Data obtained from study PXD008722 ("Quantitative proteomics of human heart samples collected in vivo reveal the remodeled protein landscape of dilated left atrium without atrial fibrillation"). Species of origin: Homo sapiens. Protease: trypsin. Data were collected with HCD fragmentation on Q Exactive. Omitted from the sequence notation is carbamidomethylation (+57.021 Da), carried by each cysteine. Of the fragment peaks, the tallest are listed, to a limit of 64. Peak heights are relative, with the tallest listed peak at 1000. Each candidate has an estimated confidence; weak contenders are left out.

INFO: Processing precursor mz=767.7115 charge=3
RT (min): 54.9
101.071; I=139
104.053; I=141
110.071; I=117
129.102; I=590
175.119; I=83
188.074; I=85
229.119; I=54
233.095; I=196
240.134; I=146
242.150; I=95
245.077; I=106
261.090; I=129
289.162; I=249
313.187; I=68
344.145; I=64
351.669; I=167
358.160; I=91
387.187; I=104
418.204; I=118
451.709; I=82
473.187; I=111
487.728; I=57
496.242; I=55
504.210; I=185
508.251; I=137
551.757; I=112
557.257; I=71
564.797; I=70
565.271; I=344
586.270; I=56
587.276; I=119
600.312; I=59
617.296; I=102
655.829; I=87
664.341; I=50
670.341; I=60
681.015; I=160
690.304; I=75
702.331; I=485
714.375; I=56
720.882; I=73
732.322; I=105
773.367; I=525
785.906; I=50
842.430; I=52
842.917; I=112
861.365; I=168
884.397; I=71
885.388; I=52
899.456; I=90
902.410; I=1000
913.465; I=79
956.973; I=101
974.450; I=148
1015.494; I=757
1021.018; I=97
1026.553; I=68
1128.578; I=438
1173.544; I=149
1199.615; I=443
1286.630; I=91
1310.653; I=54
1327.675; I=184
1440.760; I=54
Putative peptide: MEKDLN[Deamidated]ELQALIEAHFENR (very high, 98%)
Mods: deamidation on N6
Chemical formula: C99H157N27O34S
Theoretical neutral mass: 2300.1107 Da
Mass error: +0.9 ppm
Backbone bonds with an ion: 17 of 18
Source protein: Troponin T, cardiac muscle (TNNT2, P45379)
Protein positions: 105-123
Assigned peaks:
m/z 101.071: Imm-Q
m/z 104.053: Imm-M
m/z 110.071: Imm-H
m/z 175.119: y1
m/z 229.119: int DL
m/z 233.095: a2
m/z 242.150: int LQ
m/z 245.077: int N[Deamidated]E
m/z 261.090: b2
m/z 289.162: y2
m/z 313.187: int LQA
m/z 344.145: int DLN[Deamidated]
m/z 351.669: y5 2+
m/z 358.160: int LN[Deamidated]E
m/z 387.187: y6 2+
m/z 418.204: y3
m/z 451.709: y7 2+
m/z 473.187: int DLN[Deamidated]E
m/z 487.728: b8 2+
m/z 504.210: b4
m/z 508.251: y8 2+
m/z 551.757: b9 2+
m/z 564.797: y9 2+
m/z 565.271: y4
m/z 587.276: b10 2+
m/z 600.312: y10 2+
m/z 617.296: b5
m/z 655.829: y11-NH3 2+
m/z 664.341: y11 2+
m/z 681.015: y17 3+
m/z 702.331: y5
m/z 720.882: y12 2+
m/z 732.322: b6
m/z 773.367: y6
m/z 842.917: y14 2+
m/z 861.365: b7
m/z 884.397: y7-H2O
m/z 885.388: y7-NH3
m/z 899.456: y15 2+
m/z 902.410: y7
m/z 956.973: y16 2+
m/z 974.450: b8
m/z 1015.494: y8
m/z 1021.018: y17 2+
m/z 1128.578: y9
m/z 1173.544: b10
m/z 1199.615: y10
m/z 1286.630: b11
m/z 1310.653: y11-NH3
m/z 1327.675: y11
m/z 1440.760: y12